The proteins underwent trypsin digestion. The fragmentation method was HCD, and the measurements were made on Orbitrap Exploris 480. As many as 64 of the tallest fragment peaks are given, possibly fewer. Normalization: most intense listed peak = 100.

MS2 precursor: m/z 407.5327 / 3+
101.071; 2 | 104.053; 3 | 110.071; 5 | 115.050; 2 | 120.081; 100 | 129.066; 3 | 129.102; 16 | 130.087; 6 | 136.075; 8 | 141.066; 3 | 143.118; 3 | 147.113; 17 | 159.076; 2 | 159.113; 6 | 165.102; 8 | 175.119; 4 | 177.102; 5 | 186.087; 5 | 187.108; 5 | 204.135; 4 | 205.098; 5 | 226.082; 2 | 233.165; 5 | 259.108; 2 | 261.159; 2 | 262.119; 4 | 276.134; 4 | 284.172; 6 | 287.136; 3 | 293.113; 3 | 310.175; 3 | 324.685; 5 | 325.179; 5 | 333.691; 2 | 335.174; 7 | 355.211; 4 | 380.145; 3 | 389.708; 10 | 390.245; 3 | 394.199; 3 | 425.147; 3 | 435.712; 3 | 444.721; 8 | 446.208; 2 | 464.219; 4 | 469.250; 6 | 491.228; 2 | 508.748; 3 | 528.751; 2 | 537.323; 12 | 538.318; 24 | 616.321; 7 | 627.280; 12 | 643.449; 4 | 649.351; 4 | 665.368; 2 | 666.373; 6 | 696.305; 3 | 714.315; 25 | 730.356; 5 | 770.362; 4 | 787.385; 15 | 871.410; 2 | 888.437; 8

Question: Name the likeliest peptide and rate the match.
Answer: {"FGGATGNFNAHK": "very high"}

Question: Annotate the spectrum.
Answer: 147.113 is y1, 284.172 is y2, 355.211 is y3, 469.250 is y4, 616.321 is y5, 730.356 is y6, 787.385 is y7, 394.199 is y7++, 888.437 is y8, 444.721 is y8++, 508.748 is y10++, 205.098 is b2, 262.119 is b3, 491.228 is b6, 129.102 is y1-H2O, 130.087 is y1-NH3, 770.362 is y7-NH3, 871.410 is y8-NH3, 435.712 is y8-H2O++, 528.751 is y11-NH3++, 177.102 is a2, 101.071 is internal GA-CO, 115.050 is internal GG, 129.066 is internal GA, 141.066 is internal TG-H2O, 159.076 is internal TG, 186.087 is internal NA, 287.136 is internal GGAT, 110.071 is H immonium, 120.081 is F immonium

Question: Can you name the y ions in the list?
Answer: y1, y2, y3, y4, y5, y6, y7, y8 and y10.